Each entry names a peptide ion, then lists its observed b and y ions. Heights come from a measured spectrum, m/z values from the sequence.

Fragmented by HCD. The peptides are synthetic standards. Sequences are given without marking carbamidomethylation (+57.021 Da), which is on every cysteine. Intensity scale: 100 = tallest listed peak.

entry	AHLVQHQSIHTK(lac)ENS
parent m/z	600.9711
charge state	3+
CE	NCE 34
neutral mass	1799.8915
MZ;Intensity;assignment
106.050;13.8;y1
209.103;100.0;b2
220.093;10.3;y2
322.187;45.4;b3
343.690;10.4;b6(2+)
407.720;10.7;b7(2+)
549.314;22.8;b5
576.307;16.9;b10(2+)
791.410;8.4;b13(2+)

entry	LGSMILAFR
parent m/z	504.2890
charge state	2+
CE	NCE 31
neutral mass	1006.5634
MZ;Intensity;assignment
171.113;28.3;b2
175.119;75.6;y1
258.145;35.5;b3
310.200;21.7;y5(2+)
322.187;9.1;y2
389.185;16.6;b4
393.224;32.3;y3
506.309;100.0;y4
615.353;2.9;b6
619.393;57.6;y5
750.433;12.9;y6
833.459;1.9;b8
837.465;27.9;y7
894.487;64.6;y8

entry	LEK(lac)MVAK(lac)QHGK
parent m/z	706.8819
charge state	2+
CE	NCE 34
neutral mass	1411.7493
MZ;Intensity;assignment
147.113;19.5;y1
204.134;31.5;y2
243.134;17.7;b2
341.193;44.9;y3
443.250;83.3;b3
469.252;19.0;y4
574.291;11.7;b4
585.819;34.0;y9(2+)
650.340;7.4;y10(2+)
669.368;38.7;y5
740.405;100.0;y6
839.473;96.4;y7
970.514;95.4;y8
1170.630;42.6;y9
1299.673;7.2;y10